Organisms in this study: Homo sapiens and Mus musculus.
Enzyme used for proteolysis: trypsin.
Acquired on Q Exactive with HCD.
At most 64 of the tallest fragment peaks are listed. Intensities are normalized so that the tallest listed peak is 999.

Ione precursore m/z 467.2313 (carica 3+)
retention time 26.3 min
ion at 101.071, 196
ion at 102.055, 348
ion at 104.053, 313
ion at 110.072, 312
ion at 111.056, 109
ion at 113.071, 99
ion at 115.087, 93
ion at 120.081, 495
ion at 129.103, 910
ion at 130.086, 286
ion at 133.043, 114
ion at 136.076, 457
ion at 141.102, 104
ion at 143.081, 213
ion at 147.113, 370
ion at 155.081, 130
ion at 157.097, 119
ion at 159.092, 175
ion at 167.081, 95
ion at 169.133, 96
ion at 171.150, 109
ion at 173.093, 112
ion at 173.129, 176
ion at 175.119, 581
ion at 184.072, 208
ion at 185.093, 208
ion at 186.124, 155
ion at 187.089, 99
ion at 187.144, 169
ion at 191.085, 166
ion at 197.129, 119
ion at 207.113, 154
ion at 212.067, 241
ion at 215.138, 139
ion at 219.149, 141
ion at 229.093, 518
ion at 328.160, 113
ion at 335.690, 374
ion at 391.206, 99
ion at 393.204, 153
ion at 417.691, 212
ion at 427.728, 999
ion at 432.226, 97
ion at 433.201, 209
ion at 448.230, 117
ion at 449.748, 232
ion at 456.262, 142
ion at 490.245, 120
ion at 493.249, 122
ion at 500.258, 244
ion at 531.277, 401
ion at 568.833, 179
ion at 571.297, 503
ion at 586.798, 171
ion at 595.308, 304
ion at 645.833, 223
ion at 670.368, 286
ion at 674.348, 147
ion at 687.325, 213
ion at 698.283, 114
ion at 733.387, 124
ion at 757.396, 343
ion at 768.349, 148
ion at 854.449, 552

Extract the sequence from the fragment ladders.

The precursor at m/z 467.2313 with charge 3+ has a neutral mass of 1398.672 Da.

y ladder as read from the C-terminus, with water plus a proton (19.018) as the base:
y1 175.119: +156.101 = R
y(n) 500.258: +325.139 = a gap of unknown composition
y(n) 571.297: +71.039 = A
y(n) 670.368: +99.071 = V
y(n) 757.396: +87.028 = S
y(n) 854.449: +97.053 = P
From the final y ion to the full peptide (MH+): 545.23 = a gap of unknown composition

Start at 1.007 (a proton) and follow the b series from the N-terminus:
b2 229.093: +228.086 = possibly M + P, or N + N (order not shown)
b3 328.160: +99.067 = V

b 328.160 plus y 854.449 differs from the neutral mass plus two protons by 218.08 = possibly A + M(+15.99), or M + S (order not shown)

Together the steps give {228.086}V{218.08}PSVA{325.139}R, with each open stretch written as its mass.

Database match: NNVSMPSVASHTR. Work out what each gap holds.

228.086 = NN (calculated 228.086)
218.08 = SM (calculated 218.073)
325.139 = SHT (calculated 325.139)
Total: 1398.667 Da calculated, 1398.672 Da from the precursor.

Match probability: 0.99
Peaks accounted for:
mz,ion
175.119,y1
500.258,y4
571.297,y5
670.368,y6
757.396,y7
854.449,y8
427.728,y8++
493.249,y9++
229.093,b2
328.160,b3
212.067,b2-NH3
104.053,immonium M
110.072,immonium H